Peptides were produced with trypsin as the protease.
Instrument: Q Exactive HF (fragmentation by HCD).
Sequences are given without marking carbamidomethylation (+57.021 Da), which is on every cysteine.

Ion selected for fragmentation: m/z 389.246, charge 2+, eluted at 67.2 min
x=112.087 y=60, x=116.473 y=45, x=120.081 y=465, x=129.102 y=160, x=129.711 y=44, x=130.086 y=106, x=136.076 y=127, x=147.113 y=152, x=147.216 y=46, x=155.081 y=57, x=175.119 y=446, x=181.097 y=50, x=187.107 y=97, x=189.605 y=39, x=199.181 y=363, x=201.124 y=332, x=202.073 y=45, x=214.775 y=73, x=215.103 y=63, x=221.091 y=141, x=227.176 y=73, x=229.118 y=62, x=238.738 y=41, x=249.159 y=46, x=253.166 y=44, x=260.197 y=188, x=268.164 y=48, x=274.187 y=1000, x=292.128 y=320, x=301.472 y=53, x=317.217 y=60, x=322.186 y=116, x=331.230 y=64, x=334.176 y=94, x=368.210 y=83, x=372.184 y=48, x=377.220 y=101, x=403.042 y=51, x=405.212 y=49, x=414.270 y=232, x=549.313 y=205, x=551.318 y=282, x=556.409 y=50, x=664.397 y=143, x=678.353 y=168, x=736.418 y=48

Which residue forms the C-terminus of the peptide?
It is lysine (K).

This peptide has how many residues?
7 residues in total.

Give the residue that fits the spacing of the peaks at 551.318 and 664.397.
The spacing comes out at 113.079. That corresponds to leucine or isoleucine (L/I), residue mass 113.084.

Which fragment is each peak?
129.10 y1-H2O | 130.09 y1-NH3 | 136.08 imm Y | 147.11 y1 | 199.18 a2 | 227.18 b2 | 260.20 y2 | 292.13 int. YGA | 331.23 y3 | 334.18 int. LYG | 405.21 int. LYGA | 551.32 y5 | 664.40 y6

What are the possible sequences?
ILYGAIK
Match confidence: probable
Other possibilities: nothing close

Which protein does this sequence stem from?
Flavin-containing monooxygenase (A0A8D1QH68), residues 292 to 298; the same sequence is also encoded elsewhere (other genes: 3).

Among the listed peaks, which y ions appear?
y1, y2, y3, y5 and y6.

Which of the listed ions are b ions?
b2.

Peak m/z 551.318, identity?
The signal at m/z 551.318 corresponds to y5, namely the last 5 residues (YGAIK), charge 1+.